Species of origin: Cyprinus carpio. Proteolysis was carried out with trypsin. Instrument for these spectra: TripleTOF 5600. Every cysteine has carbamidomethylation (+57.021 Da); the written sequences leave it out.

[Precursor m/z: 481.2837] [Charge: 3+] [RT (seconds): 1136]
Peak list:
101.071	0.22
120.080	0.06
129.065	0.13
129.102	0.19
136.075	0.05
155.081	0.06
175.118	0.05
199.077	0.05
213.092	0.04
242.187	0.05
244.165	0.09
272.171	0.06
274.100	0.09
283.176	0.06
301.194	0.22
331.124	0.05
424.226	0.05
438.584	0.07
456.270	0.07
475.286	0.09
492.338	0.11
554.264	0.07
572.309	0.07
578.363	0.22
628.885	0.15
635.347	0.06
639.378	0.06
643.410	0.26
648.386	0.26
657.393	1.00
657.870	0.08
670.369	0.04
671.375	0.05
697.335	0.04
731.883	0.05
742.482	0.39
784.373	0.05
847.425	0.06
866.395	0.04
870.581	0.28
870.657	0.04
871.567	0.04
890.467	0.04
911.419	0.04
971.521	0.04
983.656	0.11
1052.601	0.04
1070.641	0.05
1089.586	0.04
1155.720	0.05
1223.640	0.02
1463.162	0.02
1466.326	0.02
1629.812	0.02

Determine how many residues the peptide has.
It has 15 residues.

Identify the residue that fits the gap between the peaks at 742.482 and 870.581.
With a residue mass of 128.095, lysine (K) matches the gap of 128.099.

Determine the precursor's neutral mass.
1440.829 Da, the result of (m/z minus 1.00728) times 3.

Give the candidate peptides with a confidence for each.
GAGTGDLKVTIKGPK [99%]

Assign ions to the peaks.
657.393 → y13(2+)
742.482 → y7
870.581 → y8
648.386 → y13-18(2+)
643.410 → y6
101.071 → a2
578.363 → y11(2+)
129.102 → y1-18
628.885 → y12(2+)
129.065 → b2
492.338 → y9(2+)
983.656 → y9
244.165 → y2
475.286 → prec-18(3+)
554.264 → b7-18
155.081 → int. GP
283.176 → y3-18
242.187 → int. LK
331.124 → int. GTGD
1155.720 → y11

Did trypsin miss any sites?
Yes, 2; the enzyme did not cut after K8 and K12.

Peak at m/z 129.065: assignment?
For m/z 129.065, the assignment is b2: the first 2 residues (GA), charge 1+.

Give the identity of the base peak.
m/z 657.393 is y13(2+): the last 13 residues (GTGDLKVTIKGPK), charge 2+.